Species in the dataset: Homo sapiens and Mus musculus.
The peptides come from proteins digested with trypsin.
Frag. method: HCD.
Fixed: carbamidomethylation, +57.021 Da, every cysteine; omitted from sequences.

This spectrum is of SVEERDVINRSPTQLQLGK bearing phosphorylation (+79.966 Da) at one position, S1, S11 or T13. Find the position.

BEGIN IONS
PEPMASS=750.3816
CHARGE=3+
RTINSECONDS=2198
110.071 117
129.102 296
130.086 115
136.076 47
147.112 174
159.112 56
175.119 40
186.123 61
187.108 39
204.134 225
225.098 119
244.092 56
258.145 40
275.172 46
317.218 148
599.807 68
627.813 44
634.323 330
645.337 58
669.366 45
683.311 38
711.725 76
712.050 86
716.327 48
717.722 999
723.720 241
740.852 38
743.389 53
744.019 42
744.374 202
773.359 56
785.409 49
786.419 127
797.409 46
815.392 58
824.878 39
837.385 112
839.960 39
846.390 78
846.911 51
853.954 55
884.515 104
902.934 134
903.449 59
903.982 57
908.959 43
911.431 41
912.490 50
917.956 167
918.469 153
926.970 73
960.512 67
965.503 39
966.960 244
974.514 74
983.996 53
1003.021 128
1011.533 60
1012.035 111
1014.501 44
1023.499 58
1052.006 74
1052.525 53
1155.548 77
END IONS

The location is S11: SVEERDVINRS(+79.97)PTQLQLGK. With the modification on S11 there is a fit to b11 2+ at 683.311 and y8 at 884.515; with it on T13 there is not. Compatible with b10 2+ at 599.807, b6 at 716.327 and b7 at 815.392: S11. Not compatible: S1.

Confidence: 0.98
Interpreted peaks: 147.112 [y1 +K] | 204.134 [y2 +G] | 317.218 [y3 +L] | 159.112 [y3 2+] | 884.515 [y8] | 187.108 [b2 +SV] | 716.327 [b6] | 815.392 [b7 +V] | 599.807 [b10 2+ +INR] | 683.311 [b11 2+ +S(+79.97)] | 846.390 [b14 2+ +PTQ] | 902.934 [b15 2+ +L] | 966.960 [b16 2+ +Q] | 1023.499 [b17 2+ +L] | 1052.006 [b18 2+ +G] | 129.102 [y1-H2O] | 130.086 [y1-NH3] | 186.123 [y2-H2O] | 911.431 [b8-NH3] | 634.323 [b11-H3PO4 2+] | 773.359 [b13-H2O 2+] | 797.409 [b14-H3PO4 2+] | 837.385 [b14-H2O 2+] | 853.954 [b15-H3PO4 2+] | 917.956 [b16-H3PO4 2+] | 974.514 [b17-H3PO4 2+] | 1014.501 [b17-H2O 2+] | 1003.021 [b18-H3PO4 2+] | 717.722 [precursor-H3PO4 3+] | 744.374 [precursor-H2O 3+]